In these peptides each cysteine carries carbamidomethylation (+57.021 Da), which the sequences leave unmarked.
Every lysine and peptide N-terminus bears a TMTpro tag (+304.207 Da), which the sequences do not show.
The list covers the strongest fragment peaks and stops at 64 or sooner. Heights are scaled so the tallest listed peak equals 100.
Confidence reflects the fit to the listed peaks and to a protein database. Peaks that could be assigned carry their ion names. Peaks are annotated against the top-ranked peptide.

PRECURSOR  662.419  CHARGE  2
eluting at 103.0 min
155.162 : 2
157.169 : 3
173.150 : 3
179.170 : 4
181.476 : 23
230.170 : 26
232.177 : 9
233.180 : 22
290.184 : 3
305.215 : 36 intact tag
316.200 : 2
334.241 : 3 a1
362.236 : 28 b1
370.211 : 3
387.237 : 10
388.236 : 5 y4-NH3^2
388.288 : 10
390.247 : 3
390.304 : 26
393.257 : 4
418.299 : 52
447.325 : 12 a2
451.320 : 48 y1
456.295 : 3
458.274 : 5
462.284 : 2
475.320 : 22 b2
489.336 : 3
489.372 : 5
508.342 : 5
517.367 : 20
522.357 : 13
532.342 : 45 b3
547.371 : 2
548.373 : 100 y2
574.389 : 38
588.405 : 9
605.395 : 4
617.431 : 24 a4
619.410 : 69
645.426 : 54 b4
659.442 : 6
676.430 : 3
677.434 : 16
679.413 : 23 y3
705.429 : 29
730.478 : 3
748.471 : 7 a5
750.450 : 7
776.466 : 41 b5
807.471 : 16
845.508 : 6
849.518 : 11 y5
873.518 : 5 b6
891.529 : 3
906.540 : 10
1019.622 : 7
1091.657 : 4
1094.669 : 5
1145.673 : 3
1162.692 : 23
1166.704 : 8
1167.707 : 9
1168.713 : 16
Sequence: GIGIMPK, probable
Modifications: only the fixed ones | Formula: C48[13C]14H108N10[15N]4O14S | Matched intensity: 45% | Bond coverage: 6 of 6 | Observed mass: 1322.823 Da | Order taken from the database: none
Likely interfering peptide: LVGMPAK, 2+, precursor 662.42. Ions: b2 517.367 | y2 522.357 | b3 574.389 | y3 619.410 | b4 705.429 | y4 750.450 | y5 807.471 | y6 906.540

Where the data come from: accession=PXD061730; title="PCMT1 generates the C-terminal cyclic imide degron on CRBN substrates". Species listed for the study: Homo sapiens and Mus musculus. Sample conditions: run type: fraction series; material: hippocampus; tmt channels: wild type and Crbn knockout mice (4 each); fraction: 7. Protease: trypsin. The instrument was Orbitrap Eclipse, and the fragmentation method was HCD.